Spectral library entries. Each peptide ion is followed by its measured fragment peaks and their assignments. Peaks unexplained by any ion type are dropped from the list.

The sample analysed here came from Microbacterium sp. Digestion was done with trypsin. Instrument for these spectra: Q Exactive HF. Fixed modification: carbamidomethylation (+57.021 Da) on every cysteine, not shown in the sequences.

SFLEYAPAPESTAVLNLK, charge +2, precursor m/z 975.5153
136.08	10	imm Y
141.10	4	int(AP-CO)
169.10	4	int(AP)
207.11	15	a2
213.16	2	int(VL)
227.10	3	int(PE)
233.16	3	int(FL-CO)
235.11	31	b2
243.13	17	int(LE)
261.16	4	int(FL)
348.19	15	b3
390.20	3	int(FLE)
406.20	9	int(LEY)
459.22	8	b4-H2O
477.23	14	b4
487.33	10	y4
585.28	3	int(PESTAV)
586.39	2	y5
622.29	3	b5-H2O
693.33	3	b6-H2O
1071.60	34	y10
1142.64	4	y11
1222.66	7	y12-NH3
1239.70	100	y12
1310.73	21	y13
1473.80	14	y14
How sure: 0.99

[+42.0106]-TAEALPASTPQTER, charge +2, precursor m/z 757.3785
175.12	4	y1
197.09	17	b2-H2O
201.09	25	int(AE)
215.10	5	b2
272.12	10	int(AEA)
316.15	4	a3
344.14	64	b3
415.18	49	b4
630.32	7	y5
731.37	3	y6
818.40	3	y7
986.49	100	y9
1099.57	4	y10
How sure: 0.99

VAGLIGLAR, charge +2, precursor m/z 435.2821
72.08	100	imm V
86.10	55	imm L/I
143.12	78	a2
171.11	58	b2
175.12	19	y1
228.13	38	b3
242.15	7	int(AGL)
313.22	19	a4
341.22	6	b4
416.26	46	y4
529.34	48	y5
642.43	7	y6
699.45	55	y7
770.49	16	y8
How sure: 0.99